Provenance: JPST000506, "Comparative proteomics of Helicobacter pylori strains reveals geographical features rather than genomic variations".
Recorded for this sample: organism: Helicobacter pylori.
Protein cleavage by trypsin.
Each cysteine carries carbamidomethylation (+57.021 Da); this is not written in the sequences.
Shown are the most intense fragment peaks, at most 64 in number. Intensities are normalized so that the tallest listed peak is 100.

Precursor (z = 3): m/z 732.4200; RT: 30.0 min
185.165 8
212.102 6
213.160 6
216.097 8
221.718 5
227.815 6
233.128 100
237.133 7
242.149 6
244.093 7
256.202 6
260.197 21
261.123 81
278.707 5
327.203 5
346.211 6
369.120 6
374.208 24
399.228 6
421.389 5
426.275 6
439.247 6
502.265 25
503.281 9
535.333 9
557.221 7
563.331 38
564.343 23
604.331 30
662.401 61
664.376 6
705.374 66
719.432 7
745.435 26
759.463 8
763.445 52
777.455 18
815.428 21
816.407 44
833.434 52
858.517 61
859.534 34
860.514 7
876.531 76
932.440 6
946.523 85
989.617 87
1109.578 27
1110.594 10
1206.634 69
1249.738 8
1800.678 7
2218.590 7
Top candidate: VINVHVTLIPYIQTTNELK [secure, 99%]
Modified residues: none
Chemical formula: C101H167N25O29
Mass error: +0.9 ppm
Cleavages seen: 15 of 18
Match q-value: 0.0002
From protein: CTP synthase (pyrG, O25116)
Protein positions: 170-188
Species: Helicobacter pylori
Neutral mass: 2194.238 Da
Ion assignments: y2 260.20, y4 503.28, y5 604.33, y6 705.37, y7 833.43, y8 946.52, y9 1109.58, y10 1206.63, b2 213.16, b3 327.20, b4 426.28, b5 563.33, b6 662.40, b7 763.45, b8 876.53, b9 989.62, b11 1249.74, y7-H2O 815.43, y7-NH3 816.41, b7-H2O 745.44, b8-H2O 858.52, a2 185.17, a5 535.33, internal TN 216.10, internal PY-CO 233.13, internal VH 237.13, internal IQ 242.15, internal NE 244.09, internal PY 261.12, internal IPY 374.21, internal PYIQ 502.27, b5 isotope 564.34, b8-H2O isotope 859.53, y9 isotope 1110.59